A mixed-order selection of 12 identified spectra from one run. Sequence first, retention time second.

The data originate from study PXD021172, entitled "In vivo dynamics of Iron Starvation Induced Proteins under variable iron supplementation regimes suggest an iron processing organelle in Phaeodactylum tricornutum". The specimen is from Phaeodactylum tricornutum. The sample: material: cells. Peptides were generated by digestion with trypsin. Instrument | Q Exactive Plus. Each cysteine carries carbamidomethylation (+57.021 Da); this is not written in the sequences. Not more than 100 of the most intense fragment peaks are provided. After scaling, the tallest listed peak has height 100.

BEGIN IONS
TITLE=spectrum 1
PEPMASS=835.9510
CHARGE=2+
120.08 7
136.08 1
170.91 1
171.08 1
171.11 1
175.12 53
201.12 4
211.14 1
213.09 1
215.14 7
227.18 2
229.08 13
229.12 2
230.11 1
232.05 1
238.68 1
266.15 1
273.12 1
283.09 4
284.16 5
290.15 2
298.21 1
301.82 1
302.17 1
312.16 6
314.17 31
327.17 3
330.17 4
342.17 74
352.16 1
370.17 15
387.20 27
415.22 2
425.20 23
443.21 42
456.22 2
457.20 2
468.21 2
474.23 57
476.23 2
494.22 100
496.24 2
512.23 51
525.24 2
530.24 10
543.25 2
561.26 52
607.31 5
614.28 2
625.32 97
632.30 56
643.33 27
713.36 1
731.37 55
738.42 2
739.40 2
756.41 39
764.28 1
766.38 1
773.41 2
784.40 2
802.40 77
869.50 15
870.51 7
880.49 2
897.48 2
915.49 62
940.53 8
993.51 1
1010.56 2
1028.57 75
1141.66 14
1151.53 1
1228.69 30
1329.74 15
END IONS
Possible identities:
#1 [Acetyl]-ADLTSILLAVASSPDR - 0.99
Fragment matches: 171.11 is internal AV | 175.12 is y_1 | 201.12 is internal SI | 213.09 is internal PD | 215.14 is internal LT | 227.18 is internal IL | 229.08 is b_2 | 229.12 is internal DL | 273.12 is y_2-17 | 284.16 is internal LTS-18 | 290.15 is y_2 | 298.21 is internal LLA | 302.17 is internal LTS | 312.16 is internal DLT-18 | 314.17 is a_3 | 330.17 is internal DLT | 342.17 is b_3 | 370.17 is y_3-17 | 387.20 is y_3 | 415.22 is a_4 | 425.20 is b_4-18 | 443.21 is b_4 | 456.22 is y_4-18 | 457.20 is y_4-17 | 474.23 is y_4 | 512.23 is b_5-18 | 530.24 is b_5 | 543.25 is y_5-18 | 561.26 is y_5 | 614.28 is y_6-18 | 625.32 is b_6-18 | 632.30 is y_6 | 643.33 is b_6 | 713.36 is y_7-18 | 731.37 is y_7 | 756.41 is b_7 | 784.40 is y_8-18 | 802.40 is y_8 | 869.50 is b_8 | 897.48 is y_9-18 | 915.49 is y_9 | 940.53 is b_9 | 1010.56 is y_10-18 | 1028.57 is y_10 | 1141.66 is y_11 | 1228.69 is y_12 | 1329.74 is y_13
Retention time: 106.9 min

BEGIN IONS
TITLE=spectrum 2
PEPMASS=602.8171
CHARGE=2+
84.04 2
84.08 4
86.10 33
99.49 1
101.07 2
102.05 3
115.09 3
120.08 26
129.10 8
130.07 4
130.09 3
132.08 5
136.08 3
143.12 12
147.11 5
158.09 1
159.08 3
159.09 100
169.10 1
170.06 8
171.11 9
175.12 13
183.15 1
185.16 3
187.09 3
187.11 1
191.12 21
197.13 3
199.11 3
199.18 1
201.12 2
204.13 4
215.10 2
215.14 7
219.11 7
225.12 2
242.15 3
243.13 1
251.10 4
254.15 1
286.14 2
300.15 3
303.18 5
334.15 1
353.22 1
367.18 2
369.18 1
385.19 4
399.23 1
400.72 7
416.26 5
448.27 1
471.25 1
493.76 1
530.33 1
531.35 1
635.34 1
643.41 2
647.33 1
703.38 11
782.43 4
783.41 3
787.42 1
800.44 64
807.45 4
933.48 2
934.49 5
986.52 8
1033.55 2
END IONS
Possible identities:
#1 AFWPTWLQR - 0.99
Fragment matches: 84.04 is imm(Q-17) | 86.10 is imm(L/I) | 101.07 is imm(Q) | 120.08 is imm(F) | 158.09 is y_1-17 | 159.09 is imm(W) | 171.11 is internal PT-28 | 175.12 is y_1 | 191.12 is a_2 | 199.11 is internal PT | 219.11 is b_2 | 242.15 is internal LQ | 303.18 is y_2 | 367.18 is internal WPT-18 | 385.19 is internal WPT | 399.23 is y_3-17 | 400.72 is y_6^2+ | 416.26 is y_3 | 493.76 is y_7^2+ | 703.38 is y_5 | 782.43 is y_6-18 | 783.41 is y_6-17 | 800.44 is y_6 | 986.52 is y_7
Retention time: 67.5 min

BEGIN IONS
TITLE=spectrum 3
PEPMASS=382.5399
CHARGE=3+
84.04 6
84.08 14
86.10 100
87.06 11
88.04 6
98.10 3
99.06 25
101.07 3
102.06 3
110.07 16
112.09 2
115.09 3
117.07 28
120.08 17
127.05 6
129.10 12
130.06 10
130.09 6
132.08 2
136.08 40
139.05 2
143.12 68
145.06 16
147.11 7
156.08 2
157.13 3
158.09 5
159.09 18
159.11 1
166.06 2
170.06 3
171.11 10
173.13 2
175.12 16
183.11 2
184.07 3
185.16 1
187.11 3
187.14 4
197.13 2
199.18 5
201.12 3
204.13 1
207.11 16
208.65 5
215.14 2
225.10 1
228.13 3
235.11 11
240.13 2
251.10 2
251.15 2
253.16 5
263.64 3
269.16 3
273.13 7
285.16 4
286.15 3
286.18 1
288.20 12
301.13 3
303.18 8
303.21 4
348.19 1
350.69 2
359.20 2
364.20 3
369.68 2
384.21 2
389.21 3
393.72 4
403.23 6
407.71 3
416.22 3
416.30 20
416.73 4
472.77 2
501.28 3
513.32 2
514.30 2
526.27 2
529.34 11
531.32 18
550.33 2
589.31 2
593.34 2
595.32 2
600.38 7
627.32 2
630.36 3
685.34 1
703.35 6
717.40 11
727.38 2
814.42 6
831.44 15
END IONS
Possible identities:
#1 GSGINWDLRK - 0.99
Fragment matches: 84.08 is imm(K-17) | 86.10 is imm(L/I) | 87.06 is imm(N) | 88.04 is imm(D) | 112.09 is imm(R-17) | 117.07 is a_2 | 127.05 is b_2-18 | 129.10 is y_1-18 | 130.09 is y_1-17 | 145.06 is b_2 | 147.11 is y_1 | 159.09 is imm(W) | 184.07 is b_3-18 | 208.65 is y_3^2+ | 285.16 is internal GIN | 286.18 is y_2-17 | 303.21 is y_2 | 350.69 is y_5-17^2+ | 359.20 is y_5^2+ | 407.71 is y_6-17^2+ | 416.22 is y_6^2+ | 416.30 is y_3 | 472.77 is y_7^2+ | 501.28 is y_8^2+ | 513.32 is y_4-18 | 514.30 is y_4-17 | 531.32 is y_4 | 717.40 is y_5 | 814.42 is y_6-17 | 831.44 is y_6
Retention time: 30.4 min

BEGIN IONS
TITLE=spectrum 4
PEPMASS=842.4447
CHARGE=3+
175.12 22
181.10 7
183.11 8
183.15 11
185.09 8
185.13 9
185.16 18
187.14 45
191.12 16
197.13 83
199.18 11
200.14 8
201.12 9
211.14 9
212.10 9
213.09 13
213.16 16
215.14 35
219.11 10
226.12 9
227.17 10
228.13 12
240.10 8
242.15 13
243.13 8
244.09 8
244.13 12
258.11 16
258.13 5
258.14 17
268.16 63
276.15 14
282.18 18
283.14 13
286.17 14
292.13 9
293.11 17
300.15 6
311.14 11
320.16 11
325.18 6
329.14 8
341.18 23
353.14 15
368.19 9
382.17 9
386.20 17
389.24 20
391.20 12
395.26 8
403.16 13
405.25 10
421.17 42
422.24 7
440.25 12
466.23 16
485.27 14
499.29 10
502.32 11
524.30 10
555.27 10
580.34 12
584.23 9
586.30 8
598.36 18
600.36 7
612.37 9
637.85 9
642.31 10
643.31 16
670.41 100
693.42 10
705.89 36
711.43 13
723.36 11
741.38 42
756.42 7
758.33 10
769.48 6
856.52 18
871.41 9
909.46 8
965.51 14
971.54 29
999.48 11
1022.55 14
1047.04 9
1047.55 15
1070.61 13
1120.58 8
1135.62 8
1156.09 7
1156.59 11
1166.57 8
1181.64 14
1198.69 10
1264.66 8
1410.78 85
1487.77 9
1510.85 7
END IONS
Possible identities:
#1 LTAFYEQYVPDKVDSVPALLEK - 0.99
Fragment matches: 185.09 is internal PD-28 | 185.13 is internal AL | 187.14 is a_2 | 191.12 is internal AF-28 | 197.13 is b_2-18 | 199.18 is internal LL-28 | 213.09 is internal PD | 215.14 is b_2 | 219.11 is internal AF | 227.17 is internal LL | 240.10 is internal EQ-18 | 243.13 is internal LE | 244.13 is internal DK | 258.11 is internal EQ | 258.14 is y_2-18 | 268.16 is b_3-18 | 276.15 is y_2 | 282.18 is internal PAL | 283.14 is internal FY-28 | 286.17 is b_3 | 292.13 is internal QY | 293.11 is internal YE | 311.14 is internal FY | 320.16 is internal TAF | 341.18 is internal PDK | 382.17 is internal AFY | 389.24 is y_3 | 391.20 is internal QYV | 395.26 is internal PALL | 403.16 is internal YEQ-18 | 421.17 is internal YEQ | 440.25 is internal VPDK | 502.32 is y_4 | 524.30 is internal PALLE | 555.27 is internal PDKVD | 584.23 is internal YEQY | 642.31 is internal PDKVDS | 670.41 is y_6 | 705.89 is y_13^2+ | 769.48 is y_7 | 856.52 is y_8 | 965.51 is y_17^2+ | 971.54 is y_9 | 1047.04 is y_18^2+ | 1047.55 is y_18^2+ M+1 | 1070.61 is y_10 | 1120.58 is y_19^2+ | 1156.09 is y_20^2+ | 1156.59 is y_20^2+ M+1 | 1198.69 is y_11 | 1410.78 is y_13
Retention time: 66.2 min

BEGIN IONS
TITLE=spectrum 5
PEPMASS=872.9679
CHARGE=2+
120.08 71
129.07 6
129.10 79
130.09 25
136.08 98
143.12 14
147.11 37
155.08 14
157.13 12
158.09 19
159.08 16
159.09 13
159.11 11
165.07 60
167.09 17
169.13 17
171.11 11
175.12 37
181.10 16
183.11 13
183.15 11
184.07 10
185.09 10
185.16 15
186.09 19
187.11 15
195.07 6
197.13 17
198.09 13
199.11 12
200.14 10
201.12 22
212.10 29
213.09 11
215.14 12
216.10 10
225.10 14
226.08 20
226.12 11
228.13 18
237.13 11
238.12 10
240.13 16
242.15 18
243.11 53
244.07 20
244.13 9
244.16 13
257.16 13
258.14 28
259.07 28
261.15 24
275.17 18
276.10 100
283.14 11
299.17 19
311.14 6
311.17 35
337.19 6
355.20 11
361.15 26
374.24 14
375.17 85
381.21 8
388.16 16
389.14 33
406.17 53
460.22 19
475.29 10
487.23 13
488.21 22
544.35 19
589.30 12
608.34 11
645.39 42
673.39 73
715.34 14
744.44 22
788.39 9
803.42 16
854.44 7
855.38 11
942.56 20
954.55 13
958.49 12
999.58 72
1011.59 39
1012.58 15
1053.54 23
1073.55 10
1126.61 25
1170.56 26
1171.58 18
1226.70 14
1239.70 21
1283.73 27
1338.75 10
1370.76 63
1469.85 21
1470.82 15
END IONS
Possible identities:
#1 M[Oxidation]QVSGGGIGPTVTGLLNK - 0.99
Fragment matches: 129.10 is y_1-18 | 130.09 is y_1-17 | 147.11 is y_1 | 212.10 is b_2-64 | 228.13 is internal GGI | 240.13 is internal VTG-18 | 244.13 is y_2-17 | 258.14 is internal VTG | 259.07 is b_2-17 | 261.15 is y_2 | 276.10 is b_2 | 311.17 is b_3-64 | 355.20 is internal GPTV | 374.24 is y_3 | 375.17 is b_3 | 544.35 is y_5 | 645.39 is y_6 | 942.56 is y_9 | 999.58 is y_10 | 1226.70 is y_13 | 1283.73 is y_14 | 1370.76 is y_15
Retention time: 52.3 min

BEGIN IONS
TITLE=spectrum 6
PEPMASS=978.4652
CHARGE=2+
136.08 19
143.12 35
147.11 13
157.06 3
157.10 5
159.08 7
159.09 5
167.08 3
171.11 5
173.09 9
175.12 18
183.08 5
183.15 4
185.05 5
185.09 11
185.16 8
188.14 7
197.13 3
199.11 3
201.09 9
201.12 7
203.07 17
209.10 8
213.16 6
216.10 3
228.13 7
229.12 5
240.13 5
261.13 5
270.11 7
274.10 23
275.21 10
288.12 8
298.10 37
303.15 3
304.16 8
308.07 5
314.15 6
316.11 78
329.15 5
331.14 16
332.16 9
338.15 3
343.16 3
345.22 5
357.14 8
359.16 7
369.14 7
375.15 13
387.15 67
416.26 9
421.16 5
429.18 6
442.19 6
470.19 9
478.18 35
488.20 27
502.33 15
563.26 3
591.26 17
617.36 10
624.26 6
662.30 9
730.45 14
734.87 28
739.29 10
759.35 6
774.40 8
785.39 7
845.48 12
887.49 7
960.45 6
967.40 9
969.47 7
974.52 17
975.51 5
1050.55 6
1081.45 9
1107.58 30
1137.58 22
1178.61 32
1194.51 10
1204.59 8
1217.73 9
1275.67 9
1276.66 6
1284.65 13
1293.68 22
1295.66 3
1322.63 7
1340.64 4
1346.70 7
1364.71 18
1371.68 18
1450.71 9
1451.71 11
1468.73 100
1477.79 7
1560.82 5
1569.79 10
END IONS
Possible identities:
#1 [Acetyl]-ASDATPSFYEDIDNLKK - 0.99
Fragment matches: 136.08 is imm(Y) | 147.11 is y_1 | 157.10 is internal PS-28 | 167.08 is internal PS-18 | 171.11 is internal TP-28 | 173.09 is a_2 | 183.08 is b_2-18 | 185.05 is internal SD-18 | 185.09 is internal PS | 199.11 is internal TP | 201.09 is b_2 | 201.12 is internal DI-28 | 203.07 is internal SD | 228.13 is internal NL | 229.12 is internal DI | 274.10 is internal SDA | 275.21 is y_2 | 288.12 is a_3 | 298.10 is b_3-18 | 314.15 is internal PSF-18 | 316.11 is b_3 | 332.16 is internal PSF | 343.16 is internal IDN | 359.16 is a_4 | 369.14 is b_4-18 | 375.15 is internal SDAT | 387.15 is b_4 | 470.19 is b_5-18 | 488.20 is b_5 | 502.33 is y_4 | 617.36 is y_5 | 624.26 is internal PSFYE | 730.45 is y_6 | 734.87 is y_12^2+ | 739.29 is internal PSFYED | 785.39 is y_13^2+ | 845.48 is y_7 | 969.47 is precursor-18^2+ | 974.52 is y_8 | 1137.58 is y_9 | 1284.65 is y_10 | 1371.68 is y_11 | 1450.71 is y_12-18 | 1451.71 is y_12-17 | 1468.73 is y_12 | 1569.79 is y_13
Retention time: 58.7 min

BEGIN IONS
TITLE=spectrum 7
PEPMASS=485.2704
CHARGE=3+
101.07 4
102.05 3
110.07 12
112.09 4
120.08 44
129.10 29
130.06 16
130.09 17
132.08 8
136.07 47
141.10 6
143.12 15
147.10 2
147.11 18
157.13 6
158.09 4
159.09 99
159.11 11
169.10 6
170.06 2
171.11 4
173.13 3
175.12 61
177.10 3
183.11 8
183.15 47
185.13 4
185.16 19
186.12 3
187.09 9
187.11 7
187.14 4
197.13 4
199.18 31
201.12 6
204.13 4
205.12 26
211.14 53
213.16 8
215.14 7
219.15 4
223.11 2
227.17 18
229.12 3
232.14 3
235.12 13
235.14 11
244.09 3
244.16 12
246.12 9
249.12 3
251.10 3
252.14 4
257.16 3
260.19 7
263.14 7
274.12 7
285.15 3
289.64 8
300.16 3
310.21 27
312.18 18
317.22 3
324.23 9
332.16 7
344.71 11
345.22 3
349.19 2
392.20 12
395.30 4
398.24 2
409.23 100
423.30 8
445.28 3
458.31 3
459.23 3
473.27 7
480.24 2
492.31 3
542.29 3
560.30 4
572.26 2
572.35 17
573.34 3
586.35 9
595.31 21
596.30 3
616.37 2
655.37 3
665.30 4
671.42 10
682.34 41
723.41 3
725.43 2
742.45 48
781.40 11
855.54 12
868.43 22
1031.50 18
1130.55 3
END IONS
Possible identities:
#1 LPLVYSVSWPHR - 0.99
Fragment matches: 110.07 is imm(H) | 112.09 is imm(R-17) | 136.07 is imm(Y) | 158.09 is y_1-17 | 159.09 is imm(W) | 159.11 is internal SV-28 | 169.10 is internal SV-18 | 175.12 is y_1 | 183.15 is a_2 | 185.16 is internal LV-28 | 187.11 is internal SV | 205.12 is y_3^2+ | 211.14 is b_2 | 213.16 is internal LV | 223.11 is internal YS-28 | 235.12 is internal PH | 235.14 is internal VY-28 | 246.12 is internal SW-28 | 251.10 is internal YS | 263.14 is internal VY | 274.12 is internal SW | 289.64 is y_4-17^2+ | 310.21 is internal PLV | 312.18 is y_2 | 324.23 is b_3 | 392.20 is y_3-17 | 395.30 is a_4 | 409.23 is y_3 | 423.30 is b_4 | 473.27 is internal PLVY | 560.30 is internal PLVYS | 586.35 is b_5 | 595.31 is y_4 | 655.37 is b_6-18 | 682.34 is y_5 | 781.40 is y_6 | 868.43 is y_7 | 1031.50 is y_8 | 1130.55 is y_9
Likely interfering peptide: ILAVNILGR/2 at m/z 484.82, with 227.17 is b_2 | 232.14 is y_2 | 345.22 is y_3 | 458.31 is y_4 | 572.35 is y_5 | 671.42 is y_6 | 742.45 is y_7 | 855.54 is y_8
Retention time: 53.2 min

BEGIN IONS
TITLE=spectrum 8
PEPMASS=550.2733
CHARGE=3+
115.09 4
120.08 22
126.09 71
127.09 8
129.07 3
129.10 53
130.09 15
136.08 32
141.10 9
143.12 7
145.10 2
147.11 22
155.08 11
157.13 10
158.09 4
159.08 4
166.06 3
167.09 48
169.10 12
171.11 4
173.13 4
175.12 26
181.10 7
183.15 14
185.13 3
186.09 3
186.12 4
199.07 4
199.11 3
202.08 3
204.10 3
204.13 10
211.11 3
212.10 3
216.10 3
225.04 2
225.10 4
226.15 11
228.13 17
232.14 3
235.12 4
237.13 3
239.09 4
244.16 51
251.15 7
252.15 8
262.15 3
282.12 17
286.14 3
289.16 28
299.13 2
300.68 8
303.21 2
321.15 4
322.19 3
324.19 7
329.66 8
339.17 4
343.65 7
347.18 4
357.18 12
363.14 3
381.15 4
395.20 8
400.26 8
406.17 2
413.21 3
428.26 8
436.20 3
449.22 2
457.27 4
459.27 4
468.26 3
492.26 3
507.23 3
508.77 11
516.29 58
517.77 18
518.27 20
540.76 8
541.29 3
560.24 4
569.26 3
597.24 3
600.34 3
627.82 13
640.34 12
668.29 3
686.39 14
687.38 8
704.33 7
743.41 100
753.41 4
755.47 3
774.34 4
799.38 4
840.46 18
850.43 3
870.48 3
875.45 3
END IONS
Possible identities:
#1 ENHPHALYSAGIDPK - 0.99
Fragment matches: 129.10 is y_1-18 | 130.09 is y_1-17 | 136.08 is imm(Y) | 147.11 is y_1 | 216.10 is a_2 | 226.15 is y_2-18 | 244.16 is y_2 | 299.13 is b_5-18^2+ | 343.65 is b_6^2+ | 363.14 is b_3-18 | 381.15 is b_3 | 517.77 is y_10^2+ | 518.27 is y_10^2+ M+1 | 600.34 is y_6 | 668.29 is b_6-18 | 799.38 is b_7 | 850.43 is y_8
Retention time: 21.2 min

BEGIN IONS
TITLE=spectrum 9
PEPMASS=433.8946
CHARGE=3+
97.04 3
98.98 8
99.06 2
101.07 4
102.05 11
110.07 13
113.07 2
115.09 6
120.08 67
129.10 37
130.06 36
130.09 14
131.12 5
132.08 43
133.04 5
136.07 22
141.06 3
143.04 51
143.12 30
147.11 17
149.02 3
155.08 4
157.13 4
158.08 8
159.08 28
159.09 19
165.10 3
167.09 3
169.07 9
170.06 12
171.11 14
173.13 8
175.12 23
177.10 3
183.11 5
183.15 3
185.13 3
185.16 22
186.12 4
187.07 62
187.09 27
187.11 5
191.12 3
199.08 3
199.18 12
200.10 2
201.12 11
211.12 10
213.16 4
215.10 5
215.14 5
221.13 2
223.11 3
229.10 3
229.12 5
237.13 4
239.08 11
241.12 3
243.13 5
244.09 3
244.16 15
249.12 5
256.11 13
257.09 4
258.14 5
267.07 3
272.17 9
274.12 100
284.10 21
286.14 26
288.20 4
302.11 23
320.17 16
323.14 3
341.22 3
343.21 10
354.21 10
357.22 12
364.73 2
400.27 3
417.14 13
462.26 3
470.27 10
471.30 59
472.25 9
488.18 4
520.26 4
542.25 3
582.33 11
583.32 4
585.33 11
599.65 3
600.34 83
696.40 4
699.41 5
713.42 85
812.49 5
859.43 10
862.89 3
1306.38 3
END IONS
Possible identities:
#1 DWDAVLEARPK - 0.99
Fragment matches: 102.05 is imm(E) | 129.10 is y_1-18 | 130.09 is y_1-17 | 147.11 is y_1 | 159.09 is imm(W) | 244.16 is y_2 | 274.12 is a_2 | 284.10 is b_2-18 | 286.14 is internal DAV | 302.11 is b_2 | 357.22 is y_6^2+ | 400.27 is y_3 | 417.14 is b_3 | 470.27 is internal LEAR | 471.30 is y_4 | 488.18 is b_4 | 582.33 is y_5-18 | 583.32 is y_5-17 | 600.34 is y_5 | 696.40 is y_6-17 | 713.42 is y_6 | 812.49 is y_7
Retention time: 46.5 min

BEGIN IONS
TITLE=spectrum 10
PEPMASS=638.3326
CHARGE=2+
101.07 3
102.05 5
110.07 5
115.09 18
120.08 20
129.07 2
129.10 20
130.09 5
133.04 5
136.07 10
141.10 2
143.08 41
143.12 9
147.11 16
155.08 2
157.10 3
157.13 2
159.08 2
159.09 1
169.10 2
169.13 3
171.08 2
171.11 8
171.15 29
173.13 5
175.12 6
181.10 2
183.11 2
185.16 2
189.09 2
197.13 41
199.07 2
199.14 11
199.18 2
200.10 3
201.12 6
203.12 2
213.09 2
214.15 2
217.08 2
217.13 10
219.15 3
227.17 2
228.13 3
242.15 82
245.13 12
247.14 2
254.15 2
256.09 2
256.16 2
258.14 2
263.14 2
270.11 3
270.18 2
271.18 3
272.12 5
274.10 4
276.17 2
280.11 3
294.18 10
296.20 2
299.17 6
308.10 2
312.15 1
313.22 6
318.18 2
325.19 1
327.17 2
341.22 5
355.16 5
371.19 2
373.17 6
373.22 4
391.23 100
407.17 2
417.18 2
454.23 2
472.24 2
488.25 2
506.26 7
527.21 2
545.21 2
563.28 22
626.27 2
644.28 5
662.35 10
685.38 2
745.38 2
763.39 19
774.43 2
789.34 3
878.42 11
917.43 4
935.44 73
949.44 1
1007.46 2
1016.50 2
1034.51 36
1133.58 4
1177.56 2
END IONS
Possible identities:
#1 AAVVGDTVGDPFK - 0.99
Fragment matches: 115.09 is a_2 | 120.08 is imm(F) | 129.10 is y_1-18 | 130.09 is y_1-17 | 143.08 is b_2 | 143.12 is internal AV-28 | 147.11 is y_1 | 157.10 is internal VG | 171.11 is internal AV | 171.15 is internal VV-28 | 173.13 is internal TV-28 | 183.11 is internal TV-18 | 189.09 is internal DT-28 | 199.07 is internal DT-18 | 199.14 is internal VV | 201.12 is internal TV | 213.09 is internal DP | 214.15 is a_3 | 217.08 is internal DT | 217.13 is internal PF-28 | 242.15 is b_3 | 245.13 is internal PF | 256.16 is internal VVG | 258.14 is internal TVG | 270.11 is internal GDP | 270.18 is internal AVV | 272.12 is internal VGD | 276.17 is y_2-18 | 294.18 is y_2 | 313.22 is a_4 | 341.22 is b_4 | 371.19 is internal VVGD | 373.17 is internal VGDT | 373.22 is y_3-18 | 391.23 is y_3 | 417.18 is internal GDPF | 506.26 is y_4 | 563.28 is y_5 | 662.35 is y_6 | 745.38 is y_7-18 | 763.39 is y_7 | 878.42 is y_8 | 917.43 is y_9-18 | 935.44 is y_9 | 1016.50 is y_10-18 | 1034.51 is y_10 | 1133.58 is y_11
Retention time: 45.0 min

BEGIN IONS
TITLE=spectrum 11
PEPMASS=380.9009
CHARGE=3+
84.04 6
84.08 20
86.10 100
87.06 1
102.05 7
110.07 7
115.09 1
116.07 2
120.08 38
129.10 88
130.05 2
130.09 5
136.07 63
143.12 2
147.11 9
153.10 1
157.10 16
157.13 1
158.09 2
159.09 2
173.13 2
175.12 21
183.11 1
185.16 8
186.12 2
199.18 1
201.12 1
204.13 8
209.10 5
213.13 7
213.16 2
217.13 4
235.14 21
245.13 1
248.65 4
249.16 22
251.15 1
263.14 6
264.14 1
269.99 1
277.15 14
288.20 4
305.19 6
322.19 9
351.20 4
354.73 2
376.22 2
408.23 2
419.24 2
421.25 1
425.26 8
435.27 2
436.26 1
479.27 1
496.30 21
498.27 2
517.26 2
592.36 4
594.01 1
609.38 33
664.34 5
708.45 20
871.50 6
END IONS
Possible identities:
#1 GVIYVIAHIR - 0.99
Fragment matches: 86.10 is imm(L/I) | 110.07 is imm(H) | 129.10 is a_2 | 136.07 is imm(Y) | 157.10 is b_2 | 158.09 is y_1-17 | 175.12 is y_1 | 185.16 is internal VI-28 | 209.10 is internal AH | 213.13 is y_3^2+ | 213.16 is internal VI | 235.14 is internal YV-28 | 248.65 is y_4^2+ | 249.16 is internal IY-28 | 251.15 is internal HI | 263.14 is internal YV | 277.15 is internal IY | 288.20 is y_2 | 305.19 is y_5^2+ | 322.19 is internal IAH | 354.73 is y_6^2+ | 376.22 is internal VIY | 408.23 is y_3-17 | 425.26 is y_3 | 435.27 is internal IAHI | 436.26 is y_7^2+ | 479.27 is y_4-17 | 496.30 is y_4 | 592.36 is y_5-17 | 609.38 is y_5 | 708.45 is y_6 | 871.50 is y_7
Retention time: 43.8 min

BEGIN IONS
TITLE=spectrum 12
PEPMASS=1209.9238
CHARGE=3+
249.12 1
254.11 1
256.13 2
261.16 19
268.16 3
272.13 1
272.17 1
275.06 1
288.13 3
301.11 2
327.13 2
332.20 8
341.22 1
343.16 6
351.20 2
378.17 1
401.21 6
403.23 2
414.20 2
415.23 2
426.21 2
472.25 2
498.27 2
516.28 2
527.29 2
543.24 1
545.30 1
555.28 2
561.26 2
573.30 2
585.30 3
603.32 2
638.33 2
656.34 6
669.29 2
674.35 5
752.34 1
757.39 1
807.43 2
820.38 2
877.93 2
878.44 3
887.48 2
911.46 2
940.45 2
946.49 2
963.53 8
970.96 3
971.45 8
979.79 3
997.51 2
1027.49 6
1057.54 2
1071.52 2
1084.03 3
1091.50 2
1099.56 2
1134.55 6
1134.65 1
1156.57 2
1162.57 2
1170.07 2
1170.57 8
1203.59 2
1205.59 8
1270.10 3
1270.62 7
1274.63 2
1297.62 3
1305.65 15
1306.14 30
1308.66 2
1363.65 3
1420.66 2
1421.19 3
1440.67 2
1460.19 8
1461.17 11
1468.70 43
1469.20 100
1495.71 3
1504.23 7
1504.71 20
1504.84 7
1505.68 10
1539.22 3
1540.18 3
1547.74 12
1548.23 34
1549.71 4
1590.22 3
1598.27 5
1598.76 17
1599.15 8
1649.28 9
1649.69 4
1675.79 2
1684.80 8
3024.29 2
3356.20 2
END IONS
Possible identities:
#1 FLATTSAPNDAEAATLLGEAFNSQEDRELYINR - 0.99
Fragment matches: 256.13 is internal SAP | 261.16 is b_2 | 301.11 is internal NDA | 327.13 is internal PND | 332.20 is b_3 | 343.16 is internal AEAA | 415.23 is b_4-18 | 516.28 is b_5-18 | 603.32 is b_6-18 | 674.35 is b_7-18 | 807.43 is y_6 | 877.93 is y_14^2+ | 878.44 is y_14^2+ M+1 | 946.49 is y_7-17 | 963.53 is y_7 | 970.96 is y_16^2+ | 1027.49 is y_17^2+ | 1071.52 is b_11-18 | 1084.03 is y_18^2+ | 1134.55 is y_19^2+ | 1170.07 is y_20^2+ | 1205.59 is y_21^2+ | 1270.10 is y_22^2+ | 1305.65 is y_23^2+ | 1306.14 is y_23^2+ M+1 | 1460.19 is y_26-17^2+ | 1468.70 is y_26^2+ | 1469.20 is y_26^2+ M+1 | 1495.71 is y_27-17^2+ | 1504.23 is y_27^2+ | 1539.22 is y_28-17^2+ | 1547.74 is y_28^2+ | 1548.23 is y_28^2+ M+1 | 1598.27 is y_29^2+ | 1675.79 is y_31-17^2+
Retention time: 73.0 min